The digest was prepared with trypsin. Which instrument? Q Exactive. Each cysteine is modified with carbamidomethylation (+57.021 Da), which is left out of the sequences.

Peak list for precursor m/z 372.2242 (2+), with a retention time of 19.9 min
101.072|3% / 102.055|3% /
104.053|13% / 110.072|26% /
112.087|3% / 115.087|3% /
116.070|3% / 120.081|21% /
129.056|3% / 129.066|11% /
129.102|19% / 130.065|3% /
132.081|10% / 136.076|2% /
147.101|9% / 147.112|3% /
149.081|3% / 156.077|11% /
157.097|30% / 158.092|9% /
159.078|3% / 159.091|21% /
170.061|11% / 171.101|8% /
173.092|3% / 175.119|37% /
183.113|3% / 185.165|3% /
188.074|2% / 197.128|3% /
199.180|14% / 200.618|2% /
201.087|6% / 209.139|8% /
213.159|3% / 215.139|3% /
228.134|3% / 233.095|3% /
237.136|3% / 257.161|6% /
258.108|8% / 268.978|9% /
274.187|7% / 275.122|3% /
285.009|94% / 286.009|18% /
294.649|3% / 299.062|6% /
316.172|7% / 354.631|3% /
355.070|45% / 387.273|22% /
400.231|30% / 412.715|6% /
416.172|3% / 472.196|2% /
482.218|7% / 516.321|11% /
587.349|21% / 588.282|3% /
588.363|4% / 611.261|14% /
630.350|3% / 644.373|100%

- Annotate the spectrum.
  * 175.119 = y1
* 274.187 = y2
* 387.273 = y3
* 587.349 = y5
* 644.373 = y6
* 157.097 = b2
* 228.134 = b3
* 158.092 = y1-NH3
* 257.161 = y2-NH3
* 129.102 = a2
* 258.108 = int GAE
* 102.055 = E immonium
* 112.087 = R-NH3 immonium

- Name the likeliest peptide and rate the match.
  VGAEIVR
Est. probability: 0.99
Could also be: none